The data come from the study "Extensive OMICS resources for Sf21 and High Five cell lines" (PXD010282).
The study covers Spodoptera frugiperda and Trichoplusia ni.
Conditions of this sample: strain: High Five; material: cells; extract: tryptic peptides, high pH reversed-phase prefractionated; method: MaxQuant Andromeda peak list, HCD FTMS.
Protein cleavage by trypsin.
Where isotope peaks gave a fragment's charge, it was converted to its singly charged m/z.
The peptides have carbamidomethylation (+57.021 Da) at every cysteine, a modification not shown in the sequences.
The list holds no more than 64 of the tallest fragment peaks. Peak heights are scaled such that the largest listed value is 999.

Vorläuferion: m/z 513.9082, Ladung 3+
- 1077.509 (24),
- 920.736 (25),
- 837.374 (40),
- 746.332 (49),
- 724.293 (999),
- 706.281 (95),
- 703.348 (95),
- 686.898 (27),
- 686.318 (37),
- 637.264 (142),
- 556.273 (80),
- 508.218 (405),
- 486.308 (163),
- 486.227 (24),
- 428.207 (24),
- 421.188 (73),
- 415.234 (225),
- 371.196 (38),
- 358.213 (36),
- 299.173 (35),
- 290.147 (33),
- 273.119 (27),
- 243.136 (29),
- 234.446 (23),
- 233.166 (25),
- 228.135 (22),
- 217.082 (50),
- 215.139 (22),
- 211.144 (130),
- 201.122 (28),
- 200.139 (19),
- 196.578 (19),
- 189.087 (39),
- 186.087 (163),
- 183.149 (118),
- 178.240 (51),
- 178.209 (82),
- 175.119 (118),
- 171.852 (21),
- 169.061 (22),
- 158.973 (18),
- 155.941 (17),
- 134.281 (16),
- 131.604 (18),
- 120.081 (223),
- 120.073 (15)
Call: ANIEQFLSESMDR
Certainty: confident, 99%
Precursor error: -0.5 ppm
Bonds covered: 11 of 12
Order taken from the database: A1-N2
Ions assigned:
- y1 +R, 175.119
- y2 +D, 290.147
- y3 +M, 421.188
- y4 +S, 508.218
- y5 +E, 637.264
- y6 +S, 724.293
- y7 +L, 837.374
- b2 +AN, 186.087
- b3 +I, 299.173
- b4 +E, 428.207
- b5 +Q, 556.273
- b6 +F, 703.348
- y2-NH3, 273.119
- y6-H2O, 706.281
- b2-NH3, 169.061
- b6-NH3, 686.318
- internal SE-CO, 189.087
- internal NI-CO, 200.139
- internal LS, 201.122
- internal IE-CO, 215.139
- internal SE, 217.082
- internal NI, 228.135
- internal IE, 243.136
- immonium F, 120.081